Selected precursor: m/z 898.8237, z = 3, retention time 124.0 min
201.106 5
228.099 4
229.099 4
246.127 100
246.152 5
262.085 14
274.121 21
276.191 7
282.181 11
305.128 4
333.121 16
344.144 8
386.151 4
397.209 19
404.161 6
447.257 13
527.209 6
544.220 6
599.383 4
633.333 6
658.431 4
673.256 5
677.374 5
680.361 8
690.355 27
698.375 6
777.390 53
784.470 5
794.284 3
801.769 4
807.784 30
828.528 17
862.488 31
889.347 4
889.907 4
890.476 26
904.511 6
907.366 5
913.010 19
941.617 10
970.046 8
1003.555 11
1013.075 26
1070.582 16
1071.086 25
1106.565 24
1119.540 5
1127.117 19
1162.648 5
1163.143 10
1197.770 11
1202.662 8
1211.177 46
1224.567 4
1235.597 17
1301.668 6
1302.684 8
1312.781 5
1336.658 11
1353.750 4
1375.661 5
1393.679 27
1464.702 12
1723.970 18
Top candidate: C[+57.0215]IPALDSLTPANEDQKIGIEIIKR
Certainty: firm, 99%
Close rivals: none
Mods: carbamidomethylation on C1 | Molecular formula: C117H200N32O38S | Theoretical neutral mass: 2693.4422 Da | Precursor error: +2.6 ppm | Bonds covered: 12 of 23 | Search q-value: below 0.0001 | Observed mass: 2693.449 Da
Fragment annotation: 246.127 -> a2 | 274.121 -> b2 | 282.181 -> int(IPA) | 397.209 -> int(PALD) | 527.209 -> int(PANED) | 599.383 -> y10^2 | 658.431 -> y5 | 807.784 -> y22^3 | 828.528 -> y7 | 862.488 -> y15^2 | 904.511 -> y16-NH3^2 | 913.010 -> y16^2 | 941.617 -> y8 | 1013.075 -> y18^2 | 1070.582 -> y19^2 | 1071.086 -> y19^2+i | 1127.117 -> y20^2 | 1162.648 -> y21^2 | 1163.143 -> y21^2+i | 1197.770 -> y10 | 1202.662 -> y22-NH3^2 | 1211.177 -> y22^2 | 1235.597 -> b12-H2O | 1312.781 -> y11 | 1723.970 -> y15

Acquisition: Species listed for the study: Homo sapiens and Mus musculus. Digestion of the proteins employed trypsin. Data acquired on Q Exactive.